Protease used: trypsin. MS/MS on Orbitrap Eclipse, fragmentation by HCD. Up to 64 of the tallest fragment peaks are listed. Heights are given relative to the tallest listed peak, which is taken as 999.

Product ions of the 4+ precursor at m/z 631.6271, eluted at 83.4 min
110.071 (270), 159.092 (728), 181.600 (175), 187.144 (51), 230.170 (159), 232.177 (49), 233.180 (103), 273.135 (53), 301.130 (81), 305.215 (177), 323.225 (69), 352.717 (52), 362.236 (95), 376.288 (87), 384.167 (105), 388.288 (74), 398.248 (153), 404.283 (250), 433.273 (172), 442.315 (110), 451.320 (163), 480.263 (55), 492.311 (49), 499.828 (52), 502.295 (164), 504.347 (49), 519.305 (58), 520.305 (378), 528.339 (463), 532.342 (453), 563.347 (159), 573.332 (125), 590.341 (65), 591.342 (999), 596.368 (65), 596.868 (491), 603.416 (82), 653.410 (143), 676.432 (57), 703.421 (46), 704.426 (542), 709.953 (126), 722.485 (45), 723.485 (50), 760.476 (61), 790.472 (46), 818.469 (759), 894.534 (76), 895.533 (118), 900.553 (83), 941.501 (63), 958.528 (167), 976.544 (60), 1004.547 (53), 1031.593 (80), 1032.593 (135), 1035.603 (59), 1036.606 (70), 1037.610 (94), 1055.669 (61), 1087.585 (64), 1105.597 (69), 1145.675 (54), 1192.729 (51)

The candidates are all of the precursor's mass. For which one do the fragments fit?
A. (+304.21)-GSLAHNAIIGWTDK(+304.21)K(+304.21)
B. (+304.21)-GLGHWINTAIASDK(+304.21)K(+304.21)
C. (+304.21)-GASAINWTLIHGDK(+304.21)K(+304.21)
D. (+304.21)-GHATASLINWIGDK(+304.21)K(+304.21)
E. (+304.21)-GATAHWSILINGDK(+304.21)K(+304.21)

C, peptide (+304.21)-GASAINWTLIHGDK(+304.21)K(+304.21).

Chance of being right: 0.99
Identified fragments: 110.07: Imm-H; 159.09: Imm-W; 273.14: internal NW-CO; 301.13: internal NW; 305.22: cleaved tag; 362.24: b1; 398.25: y5^3; 433.27: b2; 442.32: y2^2; 451.32: y1; 492.31: a3; 499.83: y3^2; 502.30: b3-H2O; 520.31: b3; 528.34: y4^2; 563.35: a4; 573.33: b4-H2O; 591.34: b4; 596.87: y5^2; 653.41: y6^2; 676.43: a5; 704.43: b5; 709.95: y7^2; 760.48: y8^2; 790.47: a6; 818.47: b6; 1004.55: b7; 1037.61: y13-NH3^2; 1055.67: y4; 1087.59: b8-H2O; 1105.60: b8; 1192.73: y5